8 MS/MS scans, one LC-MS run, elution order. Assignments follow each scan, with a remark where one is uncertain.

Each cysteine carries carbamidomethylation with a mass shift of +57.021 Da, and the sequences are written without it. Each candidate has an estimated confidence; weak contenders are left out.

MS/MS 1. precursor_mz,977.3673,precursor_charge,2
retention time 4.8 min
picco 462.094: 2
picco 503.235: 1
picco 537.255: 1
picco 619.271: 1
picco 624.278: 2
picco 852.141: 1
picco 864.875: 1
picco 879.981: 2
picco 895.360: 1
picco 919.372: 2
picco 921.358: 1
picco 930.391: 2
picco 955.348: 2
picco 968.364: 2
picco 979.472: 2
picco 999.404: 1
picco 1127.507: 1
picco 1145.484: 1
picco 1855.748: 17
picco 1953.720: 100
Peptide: RGSSSSS(ph)PEHS(ph)ASSDSTK
Confidence in the match: 0.15
Alternative assignments: RGS(ph)SSSSPEHS(ph)ASSDSTK (confidence 0.10); RGSS(ph)SSSPEHS(ph)ASSDSTK (confidence 0.05); RGSSS(ph)SSPEHS(ph)ASSDSTK (confidence 0.05)
The doubt is over which residue is modified.
Observed mass: 1952.720 Da
Labelled peaks, assuming the first:
1953.720 → parent
624.278 → y6
968.364 → parent-H2O^2
955.348 → b9
1127.507 → y11-H3PO4
537.255 → y5

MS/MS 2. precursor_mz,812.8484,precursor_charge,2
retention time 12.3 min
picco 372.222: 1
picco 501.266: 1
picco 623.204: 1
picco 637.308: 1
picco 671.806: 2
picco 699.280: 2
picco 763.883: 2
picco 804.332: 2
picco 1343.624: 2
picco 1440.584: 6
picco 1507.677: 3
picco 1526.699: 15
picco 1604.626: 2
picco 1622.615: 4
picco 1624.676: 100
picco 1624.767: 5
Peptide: SPS(ph)EAADEEKEPQK
Confidence in the match: 0.90
Observed mass: 1623.682 Da
Labelled peaks:
1624.676 → parent
1440.584 → y12
804.332 → parent-NH3^2
671.806 → y12-H3PO4^2
372.222 → y3
501.266 → y4
623.204 → b6

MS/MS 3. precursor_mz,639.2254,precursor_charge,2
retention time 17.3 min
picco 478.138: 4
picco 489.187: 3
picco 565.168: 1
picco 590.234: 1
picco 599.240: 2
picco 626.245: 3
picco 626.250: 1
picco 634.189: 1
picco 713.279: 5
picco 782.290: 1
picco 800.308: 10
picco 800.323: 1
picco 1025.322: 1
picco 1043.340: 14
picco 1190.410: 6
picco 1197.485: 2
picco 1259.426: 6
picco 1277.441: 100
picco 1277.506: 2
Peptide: SFY(ph)SSHY(ph)AR
Confidence in the match: 0.99
Observed mass: 1276.436 Da
Labelled peaks:
1277.441 → parent
1043.340 → y7
800.308 → y6
1190.410 → y8
713.279 → y5
478.138 → b3
489.187 → y3
626.245 → y4
1025.322 → y7-H2O
565.168 → b4
590.234 → parent-H3PO4^2
634.189 → b5-H2O

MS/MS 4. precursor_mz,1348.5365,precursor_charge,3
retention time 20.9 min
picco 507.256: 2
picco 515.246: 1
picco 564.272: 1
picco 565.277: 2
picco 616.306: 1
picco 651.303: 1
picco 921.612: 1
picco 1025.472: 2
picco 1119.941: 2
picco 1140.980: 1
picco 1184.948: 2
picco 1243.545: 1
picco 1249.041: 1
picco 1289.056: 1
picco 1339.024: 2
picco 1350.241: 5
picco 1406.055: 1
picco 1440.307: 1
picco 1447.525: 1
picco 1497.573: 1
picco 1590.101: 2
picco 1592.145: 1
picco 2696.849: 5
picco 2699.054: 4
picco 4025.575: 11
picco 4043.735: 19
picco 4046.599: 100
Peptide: LHS(ph)AEQDADDEAADDTDDTSSVTSSASSTTSSQSGSGTSR
Confidence in the match: 0.20
Alternative assignments: LHSAEQDADDEAADDTDDTSSVTSSASSTTS(ph)SQSGSGTSR (confidence 0.05); LHSAEQDADDEAADDTDDTSSVTSSASSTTSS(ph)QSGSGTSR (confidence 0.05)
The doubt is over which residue is modified.
Observed mass: 4042.588 Da
Labelled peaks, assuming the first:
507.256 → y5
1025.472 → y22^2
1184.948 → b22^2
564.272 → y6
651.303 → y7
1592.145 → y33^2

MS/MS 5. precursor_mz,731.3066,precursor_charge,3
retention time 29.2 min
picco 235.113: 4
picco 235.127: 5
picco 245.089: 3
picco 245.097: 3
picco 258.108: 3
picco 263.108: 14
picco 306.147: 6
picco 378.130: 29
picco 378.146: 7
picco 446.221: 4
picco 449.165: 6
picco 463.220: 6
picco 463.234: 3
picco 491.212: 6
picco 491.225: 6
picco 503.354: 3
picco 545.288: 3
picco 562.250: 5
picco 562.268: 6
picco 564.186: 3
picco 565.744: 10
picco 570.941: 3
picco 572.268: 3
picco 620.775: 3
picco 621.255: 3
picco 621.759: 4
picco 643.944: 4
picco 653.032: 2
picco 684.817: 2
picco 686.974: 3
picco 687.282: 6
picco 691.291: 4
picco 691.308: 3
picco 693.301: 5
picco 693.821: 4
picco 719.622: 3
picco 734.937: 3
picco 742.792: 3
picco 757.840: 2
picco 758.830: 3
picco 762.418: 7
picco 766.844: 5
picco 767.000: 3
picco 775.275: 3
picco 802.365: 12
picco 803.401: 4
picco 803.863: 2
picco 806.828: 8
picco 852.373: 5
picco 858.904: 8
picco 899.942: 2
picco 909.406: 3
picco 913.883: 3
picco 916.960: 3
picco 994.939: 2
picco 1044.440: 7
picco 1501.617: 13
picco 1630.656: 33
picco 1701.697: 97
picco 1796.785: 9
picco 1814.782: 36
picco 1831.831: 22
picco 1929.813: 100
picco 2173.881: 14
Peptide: DFDIAEQNESSDEES(ph)LRK
Confidence in the match: 0.45
Alternative assignments: DFDIAEQNESS(ph)DEESLRK (confidence 0.25); DFDIAEQNES(ph)SDEESLRK (confidence 0.20)
The doubt is over which residue is modified.
Observed mass: 2190.898 Da
Labelled peaks, assuming the first:
1929.813 → y16
1701.697 → y14
1814.782 → y15
1630.656 → y13
378.130 → b3
1831.831 → y16-H3PO4
1501.617 → y12
802.365 → y14-H3PO4^2
565.744 → y9^2
1796.785 → y15-H2O
806.828 → y13-H2O^2
858.904 → y15-H3PO4^2
1044.440 → b9-H2O
491.212 → b4
463.220 → a4
687.282 → y11^2
562.250 → b5
766.844 → y13-H3PO4^2
643.944 → y16^3
691.291 → b6
621.759 → y10-H2O^2+i
621.255 → y10-H2O^2
742.792 → y12-NH3^2
258.108 → int(EQ)
245.089 → b2-H2O

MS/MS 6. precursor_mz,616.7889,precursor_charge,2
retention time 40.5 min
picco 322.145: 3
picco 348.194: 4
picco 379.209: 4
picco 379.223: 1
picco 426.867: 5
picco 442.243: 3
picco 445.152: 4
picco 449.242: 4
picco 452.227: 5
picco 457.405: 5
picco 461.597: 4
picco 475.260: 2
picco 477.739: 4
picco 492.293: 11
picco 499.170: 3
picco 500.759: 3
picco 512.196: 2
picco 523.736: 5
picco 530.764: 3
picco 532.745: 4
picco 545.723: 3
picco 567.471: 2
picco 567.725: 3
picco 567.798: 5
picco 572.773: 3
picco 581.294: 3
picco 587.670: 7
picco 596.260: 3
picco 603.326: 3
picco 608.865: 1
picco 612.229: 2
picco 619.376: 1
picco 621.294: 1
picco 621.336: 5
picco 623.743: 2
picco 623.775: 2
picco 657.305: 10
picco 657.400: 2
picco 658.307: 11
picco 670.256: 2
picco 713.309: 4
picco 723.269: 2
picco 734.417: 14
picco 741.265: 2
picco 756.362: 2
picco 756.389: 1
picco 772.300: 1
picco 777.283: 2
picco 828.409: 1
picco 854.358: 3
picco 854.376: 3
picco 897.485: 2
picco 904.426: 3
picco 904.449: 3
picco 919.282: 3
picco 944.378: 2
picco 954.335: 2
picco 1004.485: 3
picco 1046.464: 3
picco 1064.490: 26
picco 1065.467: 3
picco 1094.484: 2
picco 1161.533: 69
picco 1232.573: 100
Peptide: APSY(ph)IEIFGR
Confidence in the match: 0.55
Alternative assignments: APS(ph)YIEIFGR (confidence 0.40)
The doubt is over which residue is modified.
Observed mass: 1231.563 Da
Labelled peaks, assuming the first:
1232.573 → parent
1161.533 → y9
1064.490 → y8
734.417 → y6
492.293 → y4
523.736 → y8-H2O^2
567.798 → parent-H3PO4^2
621.336 → y5
379.209 → y3
532.745 → y8^2
854.376 → b7
1046.464 → y8-H2O
603.326 → y5-H2O
723.269 → b6-H2O

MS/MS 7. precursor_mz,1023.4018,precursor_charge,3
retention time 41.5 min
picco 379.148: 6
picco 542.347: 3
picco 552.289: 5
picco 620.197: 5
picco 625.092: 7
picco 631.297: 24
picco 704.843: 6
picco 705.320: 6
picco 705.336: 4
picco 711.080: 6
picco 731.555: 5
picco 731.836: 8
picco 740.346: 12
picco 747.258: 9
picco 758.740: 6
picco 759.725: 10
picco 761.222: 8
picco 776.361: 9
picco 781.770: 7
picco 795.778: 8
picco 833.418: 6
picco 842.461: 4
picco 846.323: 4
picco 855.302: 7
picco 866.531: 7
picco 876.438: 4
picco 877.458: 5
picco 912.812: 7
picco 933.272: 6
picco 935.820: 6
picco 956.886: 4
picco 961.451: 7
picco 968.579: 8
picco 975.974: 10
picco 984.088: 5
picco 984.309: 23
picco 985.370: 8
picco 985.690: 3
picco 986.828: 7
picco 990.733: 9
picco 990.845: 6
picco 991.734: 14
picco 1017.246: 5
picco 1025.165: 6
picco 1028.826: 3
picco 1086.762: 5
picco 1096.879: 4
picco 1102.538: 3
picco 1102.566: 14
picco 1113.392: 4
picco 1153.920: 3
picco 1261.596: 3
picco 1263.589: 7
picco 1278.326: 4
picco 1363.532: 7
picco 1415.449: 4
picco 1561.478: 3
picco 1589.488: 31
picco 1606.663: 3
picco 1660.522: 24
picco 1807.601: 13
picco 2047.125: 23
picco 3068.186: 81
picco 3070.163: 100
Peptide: AMDNHS(ph)DS(ph)EEELAAFCPQLDDSTVAR
Confidence in the match: 0.90
Observed mass: 3067.184 Da
Labelled peaks:
3068.186 → parent
1589.488 → b13
1660.522 → b14
631.297 → y11^2
984.309 → b16^2
1807.601 → b15
740.346 → y13^2
759.725 → b12^2
990.733 → parent-H3PO4^3
731.836 → y13-NH3^2
781.770 → b14-H3PO4^2
961.451 → y17^2
855.302 → b15-H3PO4^2
704.843 → y12^2
1096.879 → b18^2
876.438 → y8
1261.596 → y11

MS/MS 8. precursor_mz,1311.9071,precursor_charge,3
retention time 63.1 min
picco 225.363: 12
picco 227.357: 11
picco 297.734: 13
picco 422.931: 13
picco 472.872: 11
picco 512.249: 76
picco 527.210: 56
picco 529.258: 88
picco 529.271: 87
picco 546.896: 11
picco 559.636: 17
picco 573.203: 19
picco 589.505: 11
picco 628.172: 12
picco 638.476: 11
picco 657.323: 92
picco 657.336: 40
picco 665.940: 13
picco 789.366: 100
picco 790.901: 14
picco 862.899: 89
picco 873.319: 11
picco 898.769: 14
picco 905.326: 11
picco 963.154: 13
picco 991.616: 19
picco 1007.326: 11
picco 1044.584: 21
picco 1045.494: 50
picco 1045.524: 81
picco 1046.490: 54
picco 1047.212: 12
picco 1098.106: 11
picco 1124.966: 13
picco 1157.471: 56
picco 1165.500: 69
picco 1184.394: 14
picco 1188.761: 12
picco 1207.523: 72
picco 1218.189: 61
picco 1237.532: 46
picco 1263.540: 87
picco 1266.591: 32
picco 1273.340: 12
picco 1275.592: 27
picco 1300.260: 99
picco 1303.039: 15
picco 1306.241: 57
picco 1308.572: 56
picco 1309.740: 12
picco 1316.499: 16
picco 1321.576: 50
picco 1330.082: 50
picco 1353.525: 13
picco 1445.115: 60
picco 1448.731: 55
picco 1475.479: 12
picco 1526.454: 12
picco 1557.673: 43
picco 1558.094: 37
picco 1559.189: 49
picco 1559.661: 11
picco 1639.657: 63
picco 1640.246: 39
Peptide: DPEERPTFEY(ph)LQSFLEDYFTATEPQYQPGENL
Confidence in the match: 0.55
Alternative assignments: DPEERPTFEYLQSFLEDY(ph)FTATEPQYQPGENL (confidence 0.05)
The doubt is over which residue is modified.
Observed mass: 3932.699 Da
Labelled peaks, assuming the first:
657.323 → y6
529.258 → y5
512.249 → int(PEER)
1445.115 → b23^2
1306.241 → parent-NH3^3
1046.490 → y9+i
1045.494 → y9
1321.576 → b21-NH3^2
1330.082 → b21^2
1557.673 → b25^2
1275.592 → y11

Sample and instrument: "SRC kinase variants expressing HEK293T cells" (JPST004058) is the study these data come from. Species: Homo sapiens. Proteins were subjected to digestion with trypsin.